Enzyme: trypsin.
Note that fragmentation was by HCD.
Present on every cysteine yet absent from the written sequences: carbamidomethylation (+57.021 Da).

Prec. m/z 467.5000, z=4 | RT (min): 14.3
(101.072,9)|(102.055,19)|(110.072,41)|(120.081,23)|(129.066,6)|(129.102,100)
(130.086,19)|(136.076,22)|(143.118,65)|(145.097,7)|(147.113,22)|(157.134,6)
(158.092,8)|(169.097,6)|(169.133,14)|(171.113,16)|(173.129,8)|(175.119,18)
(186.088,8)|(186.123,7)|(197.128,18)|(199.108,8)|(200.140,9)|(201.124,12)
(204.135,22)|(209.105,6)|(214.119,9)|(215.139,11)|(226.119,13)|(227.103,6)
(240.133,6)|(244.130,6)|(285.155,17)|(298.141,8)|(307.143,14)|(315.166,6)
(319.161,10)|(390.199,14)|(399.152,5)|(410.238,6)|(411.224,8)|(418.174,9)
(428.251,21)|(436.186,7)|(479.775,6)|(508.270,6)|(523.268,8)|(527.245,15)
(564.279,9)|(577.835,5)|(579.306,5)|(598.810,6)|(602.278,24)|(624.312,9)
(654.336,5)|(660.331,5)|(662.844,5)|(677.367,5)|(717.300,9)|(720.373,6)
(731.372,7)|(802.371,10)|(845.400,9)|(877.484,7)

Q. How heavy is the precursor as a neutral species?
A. That works out to 1865.971 Da: (m/z − 1.00728) × 4.

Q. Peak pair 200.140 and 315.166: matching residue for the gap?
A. The gap amounts to 115.026; the matching residue is aspartate (D) at residue mass 115.027.

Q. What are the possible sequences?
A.
1. KADLPEQAHSIIKECK (0.99)

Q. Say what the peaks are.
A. y1-18 129.102; Imm-H 110.072; y1 147.113; b4 428.251; Imm-E 102.055; y1-17 130.086; y2 307.143; b6-17^2 319.161; Imm-Q 101.072; b2 200.140; y4 564.279; y3-18 418.174; b3-17 298.141; b4-17 411.224; y7 877.484; y3 436.186; y12^2 720.373; b3 315.166; y10-17^2 598.810; b4-18 410.238; y5 677.367; y5-17 660.331; y11-18^2 662.844